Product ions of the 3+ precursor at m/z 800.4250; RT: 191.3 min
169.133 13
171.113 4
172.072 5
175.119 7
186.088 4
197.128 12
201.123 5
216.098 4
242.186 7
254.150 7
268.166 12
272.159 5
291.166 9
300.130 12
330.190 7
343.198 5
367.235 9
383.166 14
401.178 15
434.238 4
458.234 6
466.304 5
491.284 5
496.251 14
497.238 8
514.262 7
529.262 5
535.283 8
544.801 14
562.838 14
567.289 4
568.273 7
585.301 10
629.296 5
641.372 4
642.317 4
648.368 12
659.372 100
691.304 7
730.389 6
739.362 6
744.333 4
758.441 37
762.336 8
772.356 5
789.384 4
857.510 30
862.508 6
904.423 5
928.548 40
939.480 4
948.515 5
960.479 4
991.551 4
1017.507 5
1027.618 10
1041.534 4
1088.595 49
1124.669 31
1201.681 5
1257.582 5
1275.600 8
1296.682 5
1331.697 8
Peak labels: 291.17 -> y3, 491.28 -> y5, 659.37 -> y7, 330.19 -> y7++, 758.44 -> y8, 857.51 -> y9, 928.55 -> y10, 1027.62 -> y11, 1124.67 -> y12, 562.84 -> y12++, 172.07 -> b2, 300.13 -> b3, 401.18 -> b4, 514.26 -> b5, 585.30 -> b6, 642.32 -> b7, 789.38 -> b8, 904.42 -> b9, 1017.51 -> b10, 1275.60 -> b13, 383.17 -> b4-H2O, 496.25 -> b5-H2O, 497.24 -> b5-NH3, 567.29 -> b6-H2O, 568.27 -> b6-NH3, 772.36 -> b8-NH3, 1257.58 -> b13-H2O, 169.13 -> PV-CO internal, 171.11 -> LG internal, 186.09 -> GQ internal, 197.13 -> PV internal, 201.12 -> TV internal, 254.15 -> ATV-H2O internal, 268.17 -> PVA internal, 272.16 -> ATV internal, 343.20 -> QTL internal, 367.24 -> PVAV internal, 466.30 -> PVAVV internal
Peptide: [Carbamidomethyl]-GGQTLAGFDLGNSPVAVVPATVSGK
Match probability: 65%
Alternative assignments: something unlisted - 35%

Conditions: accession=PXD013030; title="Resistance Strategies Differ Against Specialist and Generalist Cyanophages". The peptides result from digestion with trypsin. Setup: Q Exactive, HCD.